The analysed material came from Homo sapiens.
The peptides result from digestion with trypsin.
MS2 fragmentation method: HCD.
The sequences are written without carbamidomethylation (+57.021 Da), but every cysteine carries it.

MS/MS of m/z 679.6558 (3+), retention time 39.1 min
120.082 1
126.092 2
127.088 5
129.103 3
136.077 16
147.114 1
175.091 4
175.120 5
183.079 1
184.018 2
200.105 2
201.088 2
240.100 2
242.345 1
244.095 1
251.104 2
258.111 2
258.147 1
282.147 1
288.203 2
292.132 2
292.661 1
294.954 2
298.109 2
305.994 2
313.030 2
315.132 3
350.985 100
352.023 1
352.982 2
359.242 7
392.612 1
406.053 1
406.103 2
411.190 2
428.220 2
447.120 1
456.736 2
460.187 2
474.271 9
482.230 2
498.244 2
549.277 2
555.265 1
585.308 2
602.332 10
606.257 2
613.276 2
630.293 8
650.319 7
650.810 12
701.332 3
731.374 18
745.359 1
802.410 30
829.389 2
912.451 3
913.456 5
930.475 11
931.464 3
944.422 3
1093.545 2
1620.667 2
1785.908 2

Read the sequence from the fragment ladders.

With a charge of 3+, the precursor at m/z 679.6558 amounts to 2035.946 Da as a neutral molecule.

y ladder (C-terminus first), start = water + proton (19.018):
y1 175.120: +156.102 = R
y2 288.203: +113.083 = L/I
y3 359.242: +71.039 = A
y4 474.271: +115.029 = D
y5 602.332: +128.061 = Q
y6 731.374: +129.042 = E
y7 802.410: +71.036 = A
y8 930.475: +128.065 = Q
y9 1093.545: +163.070 = Y
Subtracting the last y ion from MH+: 943.41 = an unresolved gap

We read the b series from the N-terminus, starting from a proton (1.007):
b(n) 630.293: +629.286 = an unresolved gap
b(n) 701.332: +71.039 = A
b(n) 829.389: +128.057 = Q
b(n) 944.422: +115.033 = D

From these steps alone: [629.286 Da]AQDYQAEQDALR. Leu and Ile weigh the same, so both are written L.

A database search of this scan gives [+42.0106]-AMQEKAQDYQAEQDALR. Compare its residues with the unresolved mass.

629.286 = [+42.0106]-AMQEK (calculated 629.284)
Calculated mass 2035.927 Da; observed 2035.946 Da.

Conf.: 0.95
Assignments: 175.120 y1, 288.203 y2, 359.242 y3, 474.271 y4, 602.332 y5, 731.374 y6, 802.410 y7, 930.475 y8, 1093.545 y9, 630.293 b5, 701.332 b6, 829.389 b7, 944.422 b8, 585.308 y5-NH3, 292.661 y5-H2O^2, 912.451 y8-H2O, 456.736 y8-H2O^2, 613.276 b5-NH3, 315.132 internal AQD, 428.220 internal QDAL, 136.077 imm Y